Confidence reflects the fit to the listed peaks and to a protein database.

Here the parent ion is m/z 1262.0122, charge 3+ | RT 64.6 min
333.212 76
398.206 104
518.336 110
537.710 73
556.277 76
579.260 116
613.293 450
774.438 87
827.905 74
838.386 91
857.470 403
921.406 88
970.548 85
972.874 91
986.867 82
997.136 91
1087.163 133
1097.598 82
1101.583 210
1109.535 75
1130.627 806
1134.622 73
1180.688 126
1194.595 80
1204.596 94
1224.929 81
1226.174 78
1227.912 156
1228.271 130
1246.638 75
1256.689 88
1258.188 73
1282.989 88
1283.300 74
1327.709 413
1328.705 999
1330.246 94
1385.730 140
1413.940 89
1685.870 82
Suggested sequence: [+57.0215]-ASPATQPPPLLPPSATGPDATVGGPAPTPLLPPSATASVK - less likely, 35%
Identified fragments:
* 333.21 = y3
* 518.34 = internal PPPLL
* 613.29 = b6
* 857.47 = y9
* 970.55 = y10
* 1130.63 = b11
* 1180.69 = y12
* 1327.71 = y29++

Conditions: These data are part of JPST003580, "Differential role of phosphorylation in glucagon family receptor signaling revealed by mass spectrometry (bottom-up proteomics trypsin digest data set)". The sample derives from Homo sapiens. Experimental condition: strain: FreeStyle 293-F; material: cells; treatment: biotinylated GCGR agonist; dose: 1 µM; time: 10 min. Digested with trypsin.